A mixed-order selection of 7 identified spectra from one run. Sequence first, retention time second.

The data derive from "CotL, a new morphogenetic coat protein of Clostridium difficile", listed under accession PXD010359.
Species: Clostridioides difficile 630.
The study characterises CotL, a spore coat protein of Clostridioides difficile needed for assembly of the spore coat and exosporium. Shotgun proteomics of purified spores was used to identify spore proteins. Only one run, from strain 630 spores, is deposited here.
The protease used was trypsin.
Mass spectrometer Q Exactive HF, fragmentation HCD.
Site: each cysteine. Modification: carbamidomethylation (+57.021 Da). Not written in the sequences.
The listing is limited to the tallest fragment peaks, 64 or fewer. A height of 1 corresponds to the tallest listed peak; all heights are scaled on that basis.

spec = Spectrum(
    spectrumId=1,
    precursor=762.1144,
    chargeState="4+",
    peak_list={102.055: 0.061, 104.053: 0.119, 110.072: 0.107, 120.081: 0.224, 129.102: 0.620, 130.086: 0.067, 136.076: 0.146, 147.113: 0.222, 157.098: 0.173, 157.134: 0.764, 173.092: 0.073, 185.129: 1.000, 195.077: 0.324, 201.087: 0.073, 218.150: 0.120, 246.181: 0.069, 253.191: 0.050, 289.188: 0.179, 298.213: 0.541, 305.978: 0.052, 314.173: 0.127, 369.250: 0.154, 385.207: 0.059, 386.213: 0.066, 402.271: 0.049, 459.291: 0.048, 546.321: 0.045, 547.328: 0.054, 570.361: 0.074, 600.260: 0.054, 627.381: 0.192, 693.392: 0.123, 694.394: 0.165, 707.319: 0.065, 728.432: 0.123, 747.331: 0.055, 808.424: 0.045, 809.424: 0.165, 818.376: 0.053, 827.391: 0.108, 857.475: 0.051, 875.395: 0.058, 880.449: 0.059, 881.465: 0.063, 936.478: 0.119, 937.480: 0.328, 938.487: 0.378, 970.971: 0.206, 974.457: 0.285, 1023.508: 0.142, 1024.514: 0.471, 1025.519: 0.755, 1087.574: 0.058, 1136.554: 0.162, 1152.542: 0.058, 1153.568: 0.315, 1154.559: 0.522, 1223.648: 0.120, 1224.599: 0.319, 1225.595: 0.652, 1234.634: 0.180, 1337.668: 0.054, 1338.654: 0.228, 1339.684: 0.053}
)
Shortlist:
1. GVAPMHYAFMGGGGNQHVFTEETGPAIAAK	very high, 99%
Interpreted peaks: {"147.113": "y(1)", "218.150": "y(2)", "289.188": "y(3)", "402.271": "y(4)", "570.361": "y(6)", "627.381": "y(7)", "728.432": "y(8)", "857.475": "y(9)", "1087.574": "y(11)", "1234.634": "y(12)", "970.971": "y(20)^2", "157.098": "b(2)", "827.391": "b(8)", "974.457": "b(9)", "130.086": "y(1)-NH3", "1136.554": "y(23)-H2O^2", "129.102": "a(2)", "600.260": "internal PMHYA", "747.331": "internal PMHYAF", "102.055": "E immonium", "104.053": "M immonium", "110.072": "H immonium", "120.081": "F immonium", "136.076": "Y immonium"}
RT: 67.4 min

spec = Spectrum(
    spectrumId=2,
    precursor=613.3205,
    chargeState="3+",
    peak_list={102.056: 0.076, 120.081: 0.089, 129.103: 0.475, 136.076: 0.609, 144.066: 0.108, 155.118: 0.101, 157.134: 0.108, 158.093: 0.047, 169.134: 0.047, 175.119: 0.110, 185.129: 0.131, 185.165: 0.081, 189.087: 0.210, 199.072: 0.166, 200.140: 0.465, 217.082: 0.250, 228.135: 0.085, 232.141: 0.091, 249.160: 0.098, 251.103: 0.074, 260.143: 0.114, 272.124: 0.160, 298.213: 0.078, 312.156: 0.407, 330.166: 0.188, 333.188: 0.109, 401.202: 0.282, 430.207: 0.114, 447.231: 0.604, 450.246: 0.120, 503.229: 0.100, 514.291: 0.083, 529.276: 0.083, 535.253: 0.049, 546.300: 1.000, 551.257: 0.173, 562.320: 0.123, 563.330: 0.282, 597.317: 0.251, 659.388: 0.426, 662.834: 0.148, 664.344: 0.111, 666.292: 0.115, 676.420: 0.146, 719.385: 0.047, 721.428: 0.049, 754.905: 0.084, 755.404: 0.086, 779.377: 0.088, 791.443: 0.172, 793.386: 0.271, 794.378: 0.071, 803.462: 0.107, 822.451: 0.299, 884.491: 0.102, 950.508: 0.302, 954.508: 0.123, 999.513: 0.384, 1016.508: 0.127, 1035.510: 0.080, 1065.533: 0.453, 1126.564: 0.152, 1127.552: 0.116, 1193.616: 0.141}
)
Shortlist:
1. DTLAIMKDGAYIVNTGR	very high, 99%
Interpreted peaks: {"175.119": "y(1)", "232.141": "y(2)", "333.188": "y(3)", "447.231": "y(4)", "546.300": "y(5)", "659.388": "y(6)", "822.451": "y(7)", "950.508": "y(9)", "1065.533": "y(10)", "1193.616": "y(11)", "597.317": "y(11)^2", "662.834": "y(12)^2", "719.385": "y(13)^2", "754.905": "y(14)^2", "217.082": "b(2)", "330.166": "b(3)", "401.202": "b(4)", "514.291": "b(5)", "1016.508": "b(10)", "158.093": "y(1)-NH3", "430.207": "y(4)-NH3", "529.276": "y(5)-NH3", "199.072": "b(2)-H2O", "312.156": "b(3)-H2O", "755.404": "b(7)-H2O", "189.087": "a(2)", "157.134": "internal LA-CO", "185.129": "internal LA", "260.143": "internal MK", "298.213": "internal LAI", "136.076": "Y immonium"}
RT: 73.8 min

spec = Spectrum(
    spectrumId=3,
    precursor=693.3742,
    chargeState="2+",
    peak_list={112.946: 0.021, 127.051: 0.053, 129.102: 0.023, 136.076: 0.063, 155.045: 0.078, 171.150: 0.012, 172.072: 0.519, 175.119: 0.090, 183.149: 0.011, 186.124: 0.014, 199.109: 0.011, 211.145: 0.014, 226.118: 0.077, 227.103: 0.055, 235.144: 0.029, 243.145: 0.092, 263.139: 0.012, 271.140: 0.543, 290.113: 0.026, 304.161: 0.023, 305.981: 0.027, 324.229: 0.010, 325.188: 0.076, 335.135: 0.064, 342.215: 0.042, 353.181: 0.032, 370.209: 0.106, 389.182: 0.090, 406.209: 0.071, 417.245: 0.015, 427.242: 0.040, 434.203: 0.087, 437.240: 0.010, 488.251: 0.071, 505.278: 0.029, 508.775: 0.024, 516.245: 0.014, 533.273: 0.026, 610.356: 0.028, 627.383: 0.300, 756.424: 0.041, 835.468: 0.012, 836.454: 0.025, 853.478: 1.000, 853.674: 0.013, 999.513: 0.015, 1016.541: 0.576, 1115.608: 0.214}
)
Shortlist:
1. GNVVYPEPIIER	very high, 99%
Interpreted peaks: {"175.119": "y(1)", "304.161": "y(2)", "417.245": "y(3)", "627.383": "y(5)", "756.424": "y(6)", "853.478": "y(7)", "427.242": "y(7)^2", "1016.541": "y(8)", "508.775": "y(8)^2", "1115.608": "y(9)", "172.072": "b(2)", "271.140": "b(3)", "370.209": "b(4)", "533.273": "b(5)", "610.356": "y(5)-NH3", "835.468": "y(7)-H2O", "836.454": "y(7)-NH3", "999.513": "y(8)-NH3", "155.045": "b(2)-NH3", "353.181": "b(4)-NH3", "516.245": "b(5)-NH3", "243.145": "a(3)", "342.215": "a(4)", "505.278": "a(5)", "183.149": "internal PI-CO", "199.109": "internal PE-CO", "211.145": "internal PI", "227.103": "internal PE", "235.144": "internal VY-CO", "263.139": "internal VY", "324.229": "internal PII", "437.240": "internal PEPI", "136.076": "Y immonium"}
RT: 61.8 min

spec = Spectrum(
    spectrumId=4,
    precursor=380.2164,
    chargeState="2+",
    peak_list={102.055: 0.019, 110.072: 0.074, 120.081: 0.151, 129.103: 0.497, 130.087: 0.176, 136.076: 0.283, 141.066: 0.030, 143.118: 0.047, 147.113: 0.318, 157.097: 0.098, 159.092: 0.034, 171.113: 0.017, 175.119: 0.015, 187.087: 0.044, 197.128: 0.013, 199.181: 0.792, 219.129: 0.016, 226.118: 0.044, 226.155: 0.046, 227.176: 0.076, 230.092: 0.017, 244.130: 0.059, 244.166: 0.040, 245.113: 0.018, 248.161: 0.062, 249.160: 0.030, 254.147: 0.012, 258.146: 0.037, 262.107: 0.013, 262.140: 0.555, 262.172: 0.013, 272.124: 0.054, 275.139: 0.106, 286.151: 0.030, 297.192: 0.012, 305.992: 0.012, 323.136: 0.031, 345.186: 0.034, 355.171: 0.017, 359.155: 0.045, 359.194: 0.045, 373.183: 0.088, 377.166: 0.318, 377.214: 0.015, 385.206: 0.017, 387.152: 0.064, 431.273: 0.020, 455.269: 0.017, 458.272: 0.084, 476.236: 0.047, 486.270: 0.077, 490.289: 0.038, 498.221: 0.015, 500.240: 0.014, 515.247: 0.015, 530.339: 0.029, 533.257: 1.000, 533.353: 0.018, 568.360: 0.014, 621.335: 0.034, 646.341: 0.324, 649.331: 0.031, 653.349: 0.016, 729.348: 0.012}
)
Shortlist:
1. IIGVDDK	very high, 99%
Interpreted peaks: {"147.113": "y(1)", "262.140": "y(2)", "377.166": "y(3)", "476.236": "y(4)", "533.257": "y(5)", "646.341": "y(6)", "227.176": "b(2)", "129.103": "y(1)-H2O", "130.087": "y(1)-NH3", "244.130": "y(2)-H2O", "245.113": "y(2)-NH3", "359.155": "y(3)-H2O", "515.247": "y(5)-H2O", "199.181": "a(2)", "143.118": "internal IG-CO", "157.097": "internal GV", "171.113": "internal IG", "272.124": "internal GVD", "385.206": "internal IGVD", "387.152": "internal GVDD"}
Probably co-isolated: RESLYIETK, charge 3, m/z 380.21; its peaks: y(2) 248.161, b(2) 286.151, b(3) 373.183, b(4) 486.270, y(4) 490.289, b(5) 649.331, y(5) 653.349
RT: 29.3 min

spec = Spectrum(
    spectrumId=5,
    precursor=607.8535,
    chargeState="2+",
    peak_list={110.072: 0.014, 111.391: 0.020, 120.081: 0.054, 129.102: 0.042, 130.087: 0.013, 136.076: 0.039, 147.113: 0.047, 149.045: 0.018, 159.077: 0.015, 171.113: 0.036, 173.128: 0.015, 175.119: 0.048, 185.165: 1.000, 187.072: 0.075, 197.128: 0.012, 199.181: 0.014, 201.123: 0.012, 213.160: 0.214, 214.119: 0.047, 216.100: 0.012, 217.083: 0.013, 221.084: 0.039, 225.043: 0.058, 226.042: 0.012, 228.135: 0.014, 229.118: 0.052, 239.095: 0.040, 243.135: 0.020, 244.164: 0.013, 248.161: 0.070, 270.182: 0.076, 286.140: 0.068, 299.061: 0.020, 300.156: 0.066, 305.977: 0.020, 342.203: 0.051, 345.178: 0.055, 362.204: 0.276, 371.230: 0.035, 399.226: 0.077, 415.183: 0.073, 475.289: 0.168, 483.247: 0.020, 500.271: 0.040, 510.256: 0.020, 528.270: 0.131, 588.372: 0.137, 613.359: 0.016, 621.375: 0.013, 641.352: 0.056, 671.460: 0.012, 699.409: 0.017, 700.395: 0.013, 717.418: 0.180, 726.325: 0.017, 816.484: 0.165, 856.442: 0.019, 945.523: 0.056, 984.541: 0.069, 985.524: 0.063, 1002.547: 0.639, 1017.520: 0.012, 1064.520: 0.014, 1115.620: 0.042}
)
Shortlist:
1. VIGEVELINTK	very high, 99%
Interpreted peaks: {"147.113": "y(1)", "248.161": "y(2)", "362.204": "y(3)", "475.289": "y(4)", "588.372": "y(5)", "717.418": "y(6)", "816.484": "y(7)", "945.523": "y(8)", "1002.547": "y(9)", "213.160": "b(2)", "270.182": "b(3)", "399.226": "b(4)", "129.102": "y(1)-H2O", "130.087": "y(1)-NH3", "345.178": "y(3)-NH3", "699.409": "y(6)-H2O", "700.395": "y(6)-NH3", "984.541": "y(9)-H2O", "985.524": "y(9)-NH3", "185.165": "a(2)", "371.230": "a(4)", "159.077": "internal GE-CO", "171.113": "internal IG", "187.072": "internal GE", "201.123": "internal EV-CO", "216.100": "internal NT", "228.135": "internal IN", "229.118": "internal EV", "243.135": "internal EL", "286.140": "internal GEV", "300.156": "internal IGE", "342.203": "internal VEL", "415.183": "internal GEVE"}
RT: 60.6 min

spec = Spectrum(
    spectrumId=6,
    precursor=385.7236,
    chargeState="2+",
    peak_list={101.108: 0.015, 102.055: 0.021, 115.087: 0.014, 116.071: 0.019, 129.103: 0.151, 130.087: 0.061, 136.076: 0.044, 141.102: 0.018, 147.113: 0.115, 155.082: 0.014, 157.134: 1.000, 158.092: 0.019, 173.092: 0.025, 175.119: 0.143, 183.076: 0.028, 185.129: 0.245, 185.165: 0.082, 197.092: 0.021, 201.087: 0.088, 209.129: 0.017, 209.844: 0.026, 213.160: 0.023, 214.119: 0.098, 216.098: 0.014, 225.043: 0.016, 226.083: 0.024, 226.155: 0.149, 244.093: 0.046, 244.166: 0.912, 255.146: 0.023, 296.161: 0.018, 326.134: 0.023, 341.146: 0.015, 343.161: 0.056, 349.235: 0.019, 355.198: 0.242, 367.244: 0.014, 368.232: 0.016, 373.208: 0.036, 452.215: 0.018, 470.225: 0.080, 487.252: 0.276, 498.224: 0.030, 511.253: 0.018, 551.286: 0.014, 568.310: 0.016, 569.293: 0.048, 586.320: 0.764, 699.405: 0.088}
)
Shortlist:
1. ALVNEPK	very high, 99%
Interpreted peaks: {"147.113": "y(1)", "244.166": "y(2)", "373.208": "y(3)", "487.252": "y(4)", "586.320": "y(5)", "699.405": "y(6)", "185.129": "b(2)", "129.103": "y(1)-H2O", "130.087": "y(1)-NH3", "226.155": "y(2)-H2O", "355.198": "y(3)-H2O", "470.225": "y(4)-NH3", "568.310": "y(5)-H2O", "569.293": "y(5)-NH3", "157.134": "a(2)", "185.165": "internal LV-CO", "213.160": "internal LV", "214.119": "internal VN", "216.098": "internal NE-CO", "226.083": "internal NE-H2O", "244.093": "internal NE", "341.146": "internal NEP", "343.161": "internal VNE", "101.108": "K immonium", "102.055": "E immonium"}
RT: 22.9 min

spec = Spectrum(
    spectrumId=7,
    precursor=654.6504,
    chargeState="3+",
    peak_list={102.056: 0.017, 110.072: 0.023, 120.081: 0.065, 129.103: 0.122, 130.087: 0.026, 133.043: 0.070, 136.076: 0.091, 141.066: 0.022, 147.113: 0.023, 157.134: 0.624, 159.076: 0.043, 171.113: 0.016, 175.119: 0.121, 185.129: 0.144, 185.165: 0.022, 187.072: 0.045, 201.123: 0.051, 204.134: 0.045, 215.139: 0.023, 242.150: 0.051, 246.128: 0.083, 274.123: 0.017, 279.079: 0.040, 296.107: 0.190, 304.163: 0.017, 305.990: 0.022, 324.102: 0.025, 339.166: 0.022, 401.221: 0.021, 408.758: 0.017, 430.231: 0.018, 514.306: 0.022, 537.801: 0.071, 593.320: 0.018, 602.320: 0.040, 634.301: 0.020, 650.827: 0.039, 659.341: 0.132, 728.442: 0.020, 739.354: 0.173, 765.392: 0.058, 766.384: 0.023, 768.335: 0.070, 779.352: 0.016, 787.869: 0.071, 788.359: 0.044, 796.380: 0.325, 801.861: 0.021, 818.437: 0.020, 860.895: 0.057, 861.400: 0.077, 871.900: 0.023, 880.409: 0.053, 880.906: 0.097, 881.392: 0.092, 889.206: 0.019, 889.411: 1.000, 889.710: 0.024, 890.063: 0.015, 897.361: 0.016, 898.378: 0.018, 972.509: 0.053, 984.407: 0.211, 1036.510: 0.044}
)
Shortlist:
1. AIGENCNEEEATILSRR	very high, 99%
Interpreted peaks: {"175.119": "y(1)", "408.758": "y(7)^2", "537.801": "y(9)^2", "602.320": "y(10)^2", "659.341": "y(11)^2", "739.354": "y(12)^2", "796.380": "y(13)^2", "860.895": "y(14)^2", "889.411": "y(15)^2", "185.129": "b(2)", "242.150": "b(3)", "401.221": "y(3)-NH3", "514.306": "y(4)-NH3", "728.442": "y(6)-NH3", "593.320": "y(10)-H2O^2", "650.827": "y(11)-NH3^2", "787.869": "y(13)-NH3^2", "880.409": "y(15)-H2O^2", "880.906": "y(15)-NH3^2", "157.134": "a(2)", "159.076": "internal GE-CO", "171.113": "internal IG", "187.072": "internal GE", "201.123": "internal LS", "215.139": "internal TI", "102.056": "E immonium", "133.043": "C(cam) immonium", "861.400": "y(14)^2 isotope"}
RT: 43.4 min